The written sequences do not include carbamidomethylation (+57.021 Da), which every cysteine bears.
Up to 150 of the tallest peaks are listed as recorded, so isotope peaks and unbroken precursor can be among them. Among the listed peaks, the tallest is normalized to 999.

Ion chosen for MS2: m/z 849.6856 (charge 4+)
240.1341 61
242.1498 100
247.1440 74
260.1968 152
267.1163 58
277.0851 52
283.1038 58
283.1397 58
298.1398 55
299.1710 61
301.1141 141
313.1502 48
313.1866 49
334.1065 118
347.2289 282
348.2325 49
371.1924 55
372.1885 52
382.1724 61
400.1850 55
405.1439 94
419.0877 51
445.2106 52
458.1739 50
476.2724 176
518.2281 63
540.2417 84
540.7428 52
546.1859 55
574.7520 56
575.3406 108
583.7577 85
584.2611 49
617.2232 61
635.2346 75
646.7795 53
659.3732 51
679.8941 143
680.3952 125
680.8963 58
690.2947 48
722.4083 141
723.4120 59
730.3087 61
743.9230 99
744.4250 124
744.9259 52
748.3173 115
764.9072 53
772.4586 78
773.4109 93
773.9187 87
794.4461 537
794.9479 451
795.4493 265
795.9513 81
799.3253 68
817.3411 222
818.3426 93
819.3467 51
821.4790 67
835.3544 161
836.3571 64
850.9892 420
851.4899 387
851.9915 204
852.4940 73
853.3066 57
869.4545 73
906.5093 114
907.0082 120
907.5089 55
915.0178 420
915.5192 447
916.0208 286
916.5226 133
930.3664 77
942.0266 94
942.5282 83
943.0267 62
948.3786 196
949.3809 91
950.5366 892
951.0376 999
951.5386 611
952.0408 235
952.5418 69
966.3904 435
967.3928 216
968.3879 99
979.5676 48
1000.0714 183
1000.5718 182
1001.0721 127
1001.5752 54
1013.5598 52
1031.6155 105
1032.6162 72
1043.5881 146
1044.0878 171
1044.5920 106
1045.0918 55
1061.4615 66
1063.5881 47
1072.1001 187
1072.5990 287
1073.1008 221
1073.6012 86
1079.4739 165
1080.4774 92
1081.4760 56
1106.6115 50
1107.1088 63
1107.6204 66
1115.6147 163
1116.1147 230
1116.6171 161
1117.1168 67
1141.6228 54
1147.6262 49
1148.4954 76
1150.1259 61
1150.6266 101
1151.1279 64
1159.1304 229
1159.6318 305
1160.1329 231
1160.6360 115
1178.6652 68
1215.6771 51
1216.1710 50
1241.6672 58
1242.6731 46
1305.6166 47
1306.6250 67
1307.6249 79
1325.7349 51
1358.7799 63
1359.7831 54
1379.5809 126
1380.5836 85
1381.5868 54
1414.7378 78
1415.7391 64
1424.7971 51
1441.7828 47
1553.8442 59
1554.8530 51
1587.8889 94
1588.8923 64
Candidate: IAGEM(+15.99)TESMLSSGSVAQITQGNRPIVFVESIK (99%)
Modified residues: oxidation on M5 | Calculated mass: 3394.7112 Da | Error: +0.6 ppm | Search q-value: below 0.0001 | Source protein: Penicillin-binding protein activator LpoB (VSAL_I1298, B6EK33) | Protein positions: 45-76 | Organism: Aliivibrio salmonicida | Neutral mass: 3394.713 Da
Interpreted peaks: 242.15 (b3), 247.14 (internal-VF), 260.20 (y2), 277.09 (internal-EM(+15.99)), 299.17 (internal-VAQ), 313.19 (internal-AQI), 334.11 (internal-GEM(+15.99)), 347.23 (y3), 348.23 (y3 iso1), 371.19 (b4), 405.14 (internal-AGEM(+15.99)), 476.27 (y4), 518.23 (b5), 575.34 (y5), 679.89 (y12^2), 680.40 (y12^2 iso1), 680.90 (y12^2 iso2), 722.41 (y6), 723.41 (y6 iso1), 730.31 (b7-18), 743.92 (y13^2), 744.43 (y13^2 iso1), 744.93 (y13^2 iso2), 748.32 (b7), 794.45 (y14^2), 794.95 (y14^2 iso1), 795.45 (y14^2 iso2), 795.95 (y14^2 iso3), 817.34 (b8-18), 818.34 (b8-18 iso1), 819.35 (b8-18 iso2), 821.48 (y7), 835.35 (b8), 836.36 (b8 iso1), 906.51 (y16-17^2), 907.01 (y16-17^2 iso1), 907.51 (y16-17^2 iso2), 915.02 (y16^2), 915.52 (y16^2 iso1), 916.02 (y16^2 iso2), 916.52 (y16^2 iso3), 942.03 (y17-17^2), 942.53 (y17-17^2 iso1), 943.03 (y17-17^2 iso2), 948.38 (b9-18), 949.38 (b9-18 iso1), 950.54 (y17^2), 951.04 (y17^2 iso1), 951.54 (y17^2 iso2), 952.04 (y17^2 iso3), 966.39 (b9), 967.39 (b9 iso1), 968.39 (b9 iso2), 1000.07 (y18^2), 1000.57 (y18^2 iso1), 1001.07 (y18^2 iso2), 1001.58 (y18^2 iso3), 1031.62 (y9), 1032.62 (y9 iso1), 1043.59 (y19^2), 1044.09 (y19^2 iso1), 1044.59 (y19^2 iso2), 1045.09 (y19^2 iso3), 1061.46 (b10-18), 1063.59 (y20-17^2), 1072.10 (y20^2), 1072.60 (y20^2 iso1), 1073.10 (y20^2 iso2), 1073.60 (y20^2 iso3), 1079.47 (b10), 1080.48 (b10 iso1), 1081.48 (b10 iso2), 1106.61 (y21-18^2), 1107.11 (y21-18^2 iso1), 1115.61 (y21^2), 1116.11 (y21^2 iso1), 1116.62 (y21^2 iso2), 1117.12 (y21^2 iso3), 1148.50 (b11-18), 1150.13 (y22-18^2), 1150.63 (y22-17^2), 1151.13 (y22-17^2 iso1), 1159.13 (y22^2), 1159.63 (y22^2 iso1), 1160.13 (y22^2 iso2), 1160.64 (y22^2 iso3), 1215.68 (y23^2), 1216.17 (y23^2 iso1), 1358.78 (y12), 1359.78 (y12 iso1), 1379.58 (b14-18), 1380.58 (b14-18 iso1), 1381.59 (b14-18 iso2), 1587.89 (y14), 1588.89 (y14 iso1)

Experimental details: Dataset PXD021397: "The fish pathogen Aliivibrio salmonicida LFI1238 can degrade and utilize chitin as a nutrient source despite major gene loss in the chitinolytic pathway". The sample derives from Aliivibrio salmonicida LFI1238. Conditions of this sample: strain: LFI1238; medium: minimal medium with 1% beta-chitin as sole carbon source; time: mid-exponential phase. Cleavage enzyme: trypsin. The instrument in this experiment was Q Exactive; ions were fragmented by HCD.